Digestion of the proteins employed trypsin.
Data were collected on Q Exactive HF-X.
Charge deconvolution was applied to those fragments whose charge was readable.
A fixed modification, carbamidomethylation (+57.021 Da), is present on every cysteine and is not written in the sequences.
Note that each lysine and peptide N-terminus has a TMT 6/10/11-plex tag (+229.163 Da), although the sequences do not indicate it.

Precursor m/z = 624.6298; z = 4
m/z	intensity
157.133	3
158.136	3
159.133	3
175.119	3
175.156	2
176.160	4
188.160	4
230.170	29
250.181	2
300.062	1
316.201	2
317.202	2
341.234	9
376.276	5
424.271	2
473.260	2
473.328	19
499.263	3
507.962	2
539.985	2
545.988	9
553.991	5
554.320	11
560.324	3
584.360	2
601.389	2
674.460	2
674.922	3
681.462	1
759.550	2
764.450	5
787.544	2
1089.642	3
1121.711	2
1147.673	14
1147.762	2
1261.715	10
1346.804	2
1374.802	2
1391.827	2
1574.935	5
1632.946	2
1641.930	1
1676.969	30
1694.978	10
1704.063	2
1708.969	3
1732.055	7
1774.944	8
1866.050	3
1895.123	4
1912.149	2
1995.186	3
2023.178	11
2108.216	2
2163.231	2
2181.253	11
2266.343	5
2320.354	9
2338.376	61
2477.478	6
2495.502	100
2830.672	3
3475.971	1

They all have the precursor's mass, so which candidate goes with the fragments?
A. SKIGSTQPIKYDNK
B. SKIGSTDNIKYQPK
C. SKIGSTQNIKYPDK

B = SKIGSTDNIKYQPK. The number of matched b and y ions is 5 for A, 16 for B and 5 for C.

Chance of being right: 99%
Assigned peaks: 2495.50 = precursor, 230.17 = intact tag, 473.33 = y_2, 1147.67 = b_7, 2023.18 = b_12, 1261.72 = b_8, 1732.06 = b_10, 764.45 = y_4, 376.28 = y_1, 1895.12 = b_11, 1995.19 = a_12, 674.92 = y_7 2+, 1708.97 = y_11, 1374.80 = b_9, 759.55 = a_3, 1346.80 = a_9, 674.46 = b_2, 317.20 = b_1, 787.54 = b_3, 601.39 = y_3, 584.36 = y_3-NH3, 1121.71 = y_5, 1704.06 = a_10